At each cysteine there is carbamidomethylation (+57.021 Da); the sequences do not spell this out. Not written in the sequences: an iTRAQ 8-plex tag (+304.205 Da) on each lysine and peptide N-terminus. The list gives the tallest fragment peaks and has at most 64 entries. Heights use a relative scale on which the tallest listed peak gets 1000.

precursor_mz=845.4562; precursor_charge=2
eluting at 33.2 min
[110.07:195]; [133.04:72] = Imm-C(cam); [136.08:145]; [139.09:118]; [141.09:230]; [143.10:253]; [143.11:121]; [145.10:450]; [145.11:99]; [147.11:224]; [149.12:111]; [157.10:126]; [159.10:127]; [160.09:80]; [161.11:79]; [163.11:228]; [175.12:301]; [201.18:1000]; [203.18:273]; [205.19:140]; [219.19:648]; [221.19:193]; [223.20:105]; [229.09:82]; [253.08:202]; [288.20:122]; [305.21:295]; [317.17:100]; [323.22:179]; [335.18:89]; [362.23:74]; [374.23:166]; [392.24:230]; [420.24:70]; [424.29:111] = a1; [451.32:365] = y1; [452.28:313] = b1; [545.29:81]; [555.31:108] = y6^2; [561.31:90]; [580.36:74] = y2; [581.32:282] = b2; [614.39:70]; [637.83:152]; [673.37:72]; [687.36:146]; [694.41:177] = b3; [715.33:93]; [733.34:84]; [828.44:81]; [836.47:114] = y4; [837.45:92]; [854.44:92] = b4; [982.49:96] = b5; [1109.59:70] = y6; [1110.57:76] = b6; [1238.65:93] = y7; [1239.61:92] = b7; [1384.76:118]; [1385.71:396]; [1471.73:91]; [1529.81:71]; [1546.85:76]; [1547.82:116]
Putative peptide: FELCQQEK (99%)
PTMs: only the fixed ones; Elemental formula: C60[13C]14H120N18[15N]2O22S; Backbone bonds with an ion: 7 of 7; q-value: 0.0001; Organism: Penaeus vannamei; Precursor neutral mass: 1688.898 Da; Specificity: one end was not made by the enzyme; Stretches of unproven order: none

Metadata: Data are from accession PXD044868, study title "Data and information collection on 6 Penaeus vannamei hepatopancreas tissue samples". Species sampled: Penaeus vannamei. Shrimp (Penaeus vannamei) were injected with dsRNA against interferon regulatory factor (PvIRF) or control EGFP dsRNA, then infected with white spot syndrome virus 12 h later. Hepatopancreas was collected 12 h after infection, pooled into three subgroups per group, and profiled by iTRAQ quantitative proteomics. Sample details: material: hepatopancreas; treatment: white spot syndrome virus infection; time: 12 h post infection. Digestion: trypsin. Instrument of acquisition: Q Exactive HF.